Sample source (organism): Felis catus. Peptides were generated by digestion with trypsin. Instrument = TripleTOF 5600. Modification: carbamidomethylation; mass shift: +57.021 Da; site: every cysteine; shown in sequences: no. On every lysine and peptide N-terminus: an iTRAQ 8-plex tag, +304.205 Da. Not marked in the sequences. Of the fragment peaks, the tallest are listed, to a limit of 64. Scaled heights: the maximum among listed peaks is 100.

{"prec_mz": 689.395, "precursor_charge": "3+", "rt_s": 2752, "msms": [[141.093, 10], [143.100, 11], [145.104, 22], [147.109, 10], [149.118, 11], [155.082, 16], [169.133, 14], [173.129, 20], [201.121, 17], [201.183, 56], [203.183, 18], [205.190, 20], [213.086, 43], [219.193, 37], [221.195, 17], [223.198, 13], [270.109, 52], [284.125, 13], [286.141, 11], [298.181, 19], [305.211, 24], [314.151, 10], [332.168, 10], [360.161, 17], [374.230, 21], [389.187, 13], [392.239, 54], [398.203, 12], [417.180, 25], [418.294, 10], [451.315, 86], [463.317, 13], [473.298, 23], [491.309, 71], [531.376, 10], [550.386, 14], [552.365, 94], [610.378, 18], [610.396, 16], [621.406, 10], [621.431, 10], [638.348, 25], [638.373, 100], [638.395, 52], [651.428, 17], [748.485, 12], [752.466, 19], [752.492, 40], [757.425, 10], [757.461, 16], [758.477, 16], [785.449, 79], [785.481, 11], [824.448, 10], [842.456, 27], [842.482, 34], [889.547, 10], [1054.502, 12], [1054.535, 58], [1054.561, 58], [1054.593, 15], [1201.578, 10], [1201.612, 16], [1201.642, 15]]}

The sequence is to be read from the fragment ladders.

The precursor at m/z 689.395, charge 3+, has a neutral mass of 2065.163 Da.

y series, read from the C-terminus, starting from water plus a proton (19.018):
y1 451.315: +432.297 = K(+304.21)
y2 552.365: +101.050 = T
y3 651.428: +99.063 = V
y4 752.492: +101.064 = T
Taking the last y ion from MH+ leaves 1313.68 = an open gap

b series, N-terminal residue first, counted from a proton (1.007):
b1 392.239: +391.232 = S with the terminal +304.21
b2 491.309: +99.070 = V
b3 638.373: +147.064 = F
b4 785.449: +147.076 = F
b5 842.482: +57.033 = G
b7 1054.561: +212.079 = tentatively D + P, order unknown
b8 1201.612: +147.051 = F

Between the cleavages of b 1201.612 and y 752.492, by the precursor mass: 113.07 = L/I

So far the sequence reads SVFFG[gap 212.079]FLTVTK, with masses in place of the unread parts. Any L could be I.

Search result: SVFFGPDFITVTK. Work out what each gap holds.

212.079 = PD (calculated 212.080)
Calculated mass 2065.171 Da; observed 2065.163 Da.

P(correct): 0.99
What each peak is: int(GP) at 155.08, int(TV-CO) at 173.13, int(TV) at 201.12, int(PD) at 213.09, int(GPD) at 270.11, cleaved tag at 305.21, b1 at 392.24, y1 at 451.32, a2 at 463.32, b2-H2O at 473.30, b2 at 491.31, y2 at 552.37, a3 at 610.38, b3 at 638.37, y3 at 651.43, y4 at 752.49, b4 at 785.45, b5-H2O at 824.45, b5 at 842.48, b7 at 1054.56, b8 at 1201.61